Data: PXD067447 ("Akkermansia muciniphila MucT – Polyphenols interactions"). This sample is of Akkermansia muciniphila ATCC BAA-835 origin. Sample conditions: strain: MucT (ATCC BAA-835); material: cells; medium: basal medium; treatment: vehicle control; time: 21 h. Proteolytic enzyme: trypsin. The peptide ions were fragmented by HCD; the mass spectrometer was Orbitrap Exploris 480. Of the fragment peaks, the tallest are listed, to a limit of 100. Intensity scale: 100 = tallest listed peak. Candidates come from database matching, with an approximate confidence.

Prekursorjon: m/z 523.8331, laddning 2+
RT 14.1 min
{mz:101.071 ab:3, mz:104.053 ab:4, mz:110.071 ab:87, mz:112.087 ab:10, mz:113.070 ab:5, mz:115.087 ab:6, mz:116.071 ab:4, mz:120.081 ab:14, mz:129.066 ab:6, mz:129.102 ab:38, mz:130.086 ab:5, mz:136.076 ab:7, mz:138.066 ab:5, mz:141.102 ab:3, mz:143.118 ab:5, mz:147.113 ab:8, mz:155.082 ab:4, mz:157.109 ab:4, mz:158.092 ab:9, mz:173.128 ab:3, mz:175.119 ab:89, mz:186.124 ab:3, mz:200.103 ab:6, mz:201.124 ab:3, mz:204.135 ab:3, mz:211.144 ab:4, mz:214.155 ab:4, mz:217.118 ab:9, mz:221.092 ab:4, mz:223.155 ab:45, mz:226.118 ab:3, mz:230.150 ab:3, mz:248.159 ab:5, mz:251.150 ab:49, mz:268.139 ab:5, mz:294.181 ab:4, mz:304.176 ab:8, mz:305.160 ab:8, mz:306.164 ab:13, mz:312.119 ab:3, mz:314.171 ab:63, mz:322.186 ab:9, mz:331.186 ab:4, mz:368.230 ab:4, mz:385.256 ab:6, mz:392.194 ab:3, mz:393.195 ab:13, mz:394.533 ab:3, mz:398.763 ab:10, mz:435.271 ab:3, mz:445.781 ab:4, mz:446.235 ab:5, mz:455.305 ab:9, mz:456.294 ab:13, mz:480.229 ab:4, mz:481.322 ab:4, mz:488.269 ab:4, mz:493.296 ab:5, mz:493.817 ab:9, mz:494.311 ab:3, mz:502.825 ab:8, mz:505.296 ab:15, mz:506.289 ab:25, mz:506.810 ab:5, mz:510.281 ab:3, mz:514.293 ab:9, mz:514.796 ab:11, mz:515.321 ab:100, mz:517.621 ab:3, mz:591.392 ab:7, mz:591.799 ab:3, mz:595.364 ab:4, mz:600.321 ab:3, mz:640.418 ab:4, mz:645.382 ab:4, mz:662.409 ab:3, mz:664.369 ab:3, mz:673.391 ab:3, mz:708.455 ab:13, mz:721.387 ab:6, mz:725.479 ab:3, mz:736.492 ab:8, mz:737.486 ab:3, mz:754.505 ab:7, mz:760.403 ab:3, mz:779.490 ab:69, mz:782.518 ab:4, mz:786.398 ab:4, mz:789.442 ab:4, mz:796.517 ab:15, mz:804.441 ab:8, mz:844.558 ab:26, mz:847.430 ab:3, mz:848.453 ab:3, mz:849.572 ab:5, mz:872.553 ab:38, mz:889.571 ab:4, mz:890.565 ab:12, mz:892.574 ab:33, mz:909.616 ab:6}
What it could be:
1) HLALRAPLR (very strong, 99%)
PTMs: none
Precursor mass error: +0.7 ppm
Matched intensity: 57%
Bond coverage: 7 of 8
From protein: DUF2851 family protein (Amuc_1121, B2UR62)
Organism: Akkermansia muciniphila
Order not fixed by the main ion series: P7-L8
Marked peaks: 110.071 [immonium H] | 112.087 [immonium R-NH3] | 157.109 [y1-H2O+] | 158.092 [y1-NH3+] | 175.119 [y1+] | 211.144 [int(PL)] | 223.155 [a2+] | 251.150 [b2+] | 304.176 [b3-H2O+] | 322.186 [b3+] | 368.230 [y3-NH3+] | 385.256 [y3+] | 398.763 [y7++] | 435.271 [b4+] | 455.305 [y8++] | 456.294 [y4+] | 515.321 [prec-NH3++] | 595.364 [y5-NH3+] | 645.382 [b6-NH3+] | 662.409 [b6+] | 708.455 [y6-NH3+] | 725.479 [y6+] | 779.490 [y7-NH3+] | 796.517 [y7+] | 844.558 [a8+] | 872.553 [b8+] | 892.574 [y8-NH3+]